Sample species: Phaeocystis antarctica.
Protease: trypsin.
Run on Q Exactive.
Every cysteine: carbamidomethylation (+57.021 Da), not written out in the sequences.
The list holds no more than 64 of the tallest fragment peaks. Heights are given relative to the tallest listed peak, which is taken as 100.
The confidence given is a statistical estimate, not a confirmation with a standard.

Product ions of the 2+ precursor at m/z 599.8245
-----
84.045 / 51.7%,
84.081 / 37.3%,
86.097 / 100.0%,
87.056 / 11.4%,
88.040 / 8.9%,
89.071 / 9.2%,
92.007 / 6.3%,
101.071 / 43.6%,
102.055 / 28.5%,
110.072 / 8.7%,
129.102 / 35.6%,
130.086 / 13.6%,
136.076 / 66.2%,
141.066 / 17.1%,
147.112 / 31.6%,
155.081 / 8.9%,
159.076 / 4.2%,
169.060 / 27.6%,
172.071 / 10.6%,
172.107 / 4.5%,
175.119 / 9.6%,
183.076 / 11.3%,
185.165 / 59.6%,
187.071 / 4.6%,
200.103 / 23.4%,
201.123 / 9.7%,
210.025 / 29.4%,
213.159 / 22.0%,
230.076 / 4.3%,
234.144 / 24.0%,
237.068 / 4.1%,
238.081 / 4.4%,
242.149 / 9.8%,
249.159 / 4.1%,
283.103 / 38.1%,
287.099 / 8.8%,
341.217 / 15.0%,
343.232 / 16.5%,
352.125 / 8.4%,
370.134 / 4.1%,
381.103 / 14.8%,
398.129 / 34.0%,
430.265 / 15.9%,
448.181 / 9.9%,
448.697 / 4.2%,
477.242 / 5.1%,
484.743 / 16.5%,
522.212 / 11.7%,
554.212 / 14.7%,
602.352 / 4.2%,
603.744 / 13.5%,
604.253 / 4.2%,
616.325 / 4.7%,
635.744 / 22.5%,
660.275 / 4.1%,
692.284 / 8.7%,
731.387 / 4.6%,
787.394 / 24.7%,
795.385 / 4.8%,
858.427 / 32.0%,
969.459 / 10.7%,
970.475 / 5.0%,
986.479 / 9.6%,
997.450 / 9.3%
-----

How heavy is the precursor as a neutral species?
1197.634 Da, found by subtracting 1.00728 from the m/z and multiplying the difference by 2.

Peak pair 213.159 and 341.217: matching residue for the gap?
The gap comes to 128.058. The residue that fits is glutamine (Q), residue mass 128.059.

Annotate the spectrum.
immonium E-H2O	84.045
immonium K-NH3	84.081
immonium L/I	86.097
immonium N	87.056
immonium Q	101.071
immonium E	102.055
y1-H2O	129.102
y1-NH3	130.086
y1	147.112
a2	185.165
b2	213.159
b3	341.217
y3	343.232
y4	430.265
y10-H2O++	484.743
y6	616.325
y8	787.394
y9	858.427
y10-NH3	969.459
y10	986.479

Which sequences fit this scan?
1. VLQAGNGESPVK (99%)

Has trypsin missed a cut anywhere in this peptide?
No site was missed.